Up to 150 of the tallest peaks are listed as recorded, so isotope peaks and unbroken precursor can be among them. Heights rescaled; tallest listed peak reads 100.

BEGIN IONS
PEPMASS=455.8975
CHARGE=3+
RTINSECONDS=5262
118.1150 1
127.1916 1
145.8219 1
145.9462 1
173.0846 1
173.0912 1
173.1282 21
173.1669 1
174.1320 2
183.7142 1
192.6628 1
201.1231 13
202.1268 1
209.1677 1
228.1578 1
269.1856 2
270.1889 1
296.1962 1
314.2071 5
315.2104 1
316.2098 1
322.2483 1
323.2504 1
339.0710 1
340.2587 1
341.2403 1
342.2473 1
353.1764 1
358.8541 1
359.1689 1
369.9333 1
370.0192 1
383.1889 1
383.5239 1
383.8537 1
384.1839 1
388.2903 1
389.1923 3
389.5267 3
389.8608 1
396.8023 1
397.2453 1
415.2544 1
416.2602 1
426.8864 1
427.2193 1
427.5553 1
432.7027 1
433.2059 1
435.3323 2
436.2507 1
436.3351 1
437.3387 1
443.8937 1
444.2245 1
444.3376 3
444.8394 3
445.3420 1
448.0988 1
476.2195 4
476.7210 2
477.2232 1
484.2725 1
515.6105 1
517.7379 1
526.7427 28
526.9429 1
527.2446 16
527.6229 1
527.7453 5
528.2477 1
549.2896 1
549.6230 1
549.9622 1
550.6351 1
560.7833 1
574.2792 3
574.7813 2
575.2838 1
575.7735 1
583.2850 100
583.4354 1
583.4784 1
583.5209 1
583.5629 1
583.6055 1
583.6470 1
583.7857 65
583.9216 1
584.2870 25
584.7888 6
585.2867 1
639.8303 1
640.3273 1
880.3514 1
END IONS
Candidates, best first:
#1 SLITSFFEHER: 0.90
PTMs: none | Calculated mass: 1364.6725 Da | Matched intensity: 64% | Bonds covered: 6 of 10 | Neutral mass: 1364.671 Da
Explained peaks: 173.1282 [a2] | 174.1320 [a2 13C] | 201.1231 [b2] | 202.1268 [b2 13C] | 296.1962 [b3-H2O] | 314.2071 [b3] | 315.2104 [b3 13C] | 359.1689 [y5^2] | 389.1923 [y9^3] | 389.5267 [y9^3 13C] | 389.8608 [y9^3 13C2] | 397.2453 [b4-H2O] | 415.2544 [b4] | 416.2602 [b4 13C] | 426.8864 [y10^3] | 427.2193 [y10^3 13C] | 427.5553 [y10^3 13C2] | 432.7027 [y6^2] | 433.2059 [y6^2 13C] | 476.2195 [y7^2] | 476.7210 [y7^2 13C] | 477.2232 [y7^2 13C2] | 484.2725 [b5-H2O] | 517.7379 [y8-H2O^2] | 526.7427 [y8^2] | 527.2446 [y8^2 13C] | 527.7453 [y8^2 13C2] | 528.2477 [y8^2 13C3] | 574.2792 [y9-H2O^2] | 574.7813 [y9-H2O^2 13C] | 575.2838 [y9-H2O^2 13C2] | 583.2850 [y9^2] | 639.8303 [y10^2] | 640.3273 [y10^2 13C]

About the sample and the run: Experimental condition: organism: acid mine drainage microbial community; material: biofilm; time: time point 0; setting: laboratory bioreactor, 40 °C, aerobic. Proteolytic enzyme: trypsin. Instrument: LTQ Orbitrap Velos (fragmentation by CID).